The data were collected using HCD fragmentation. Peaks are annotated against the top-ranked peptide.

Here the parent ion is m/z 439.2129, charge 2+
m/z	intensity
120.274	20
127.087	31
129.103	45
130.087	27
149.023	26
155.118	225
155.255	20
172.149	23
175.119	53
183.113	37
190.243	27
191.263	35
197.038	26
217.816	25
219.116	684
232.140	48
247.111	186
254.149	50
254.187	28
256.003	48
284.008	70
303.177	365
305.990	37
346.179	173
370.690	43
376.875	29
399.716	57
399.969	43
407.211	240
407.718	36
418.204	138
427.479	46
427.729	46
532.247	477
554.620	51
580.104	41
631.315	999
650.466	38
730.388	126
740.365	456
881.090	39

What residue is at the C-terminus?
Arginine, symbol R.

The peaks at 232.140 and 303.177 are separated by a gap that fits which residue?
Peak-to-peak difference 71.037; matches alanine (A), residue mass 71.037.

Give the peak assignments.
175.119: y(1) +R, 232.140: y(2) +G, 303.177: y(3) +A, 418.204: y(4) +D, 532.247: y(5) +N, 631.315: y(6) +V, 730.388: y(7) +V, 247.111: b(2) +M[+15.9949]V, 346.179: b(3) +V, 183.113: b(2)-CH4SO, 219.116: a(2), 407.211: prec-CH4SO++

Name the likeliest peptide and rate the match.
M[+15.9949]VVNDAGR
Chance of being right: 99%

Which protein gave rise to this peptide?
Heat shock cognate 71 kDa protein (HSPA8, P11142), residues 93 to 100.

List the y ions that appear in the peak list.
y1, y2, y3, y4, y5, y6 and y7.

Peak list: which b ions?
b2 and b3.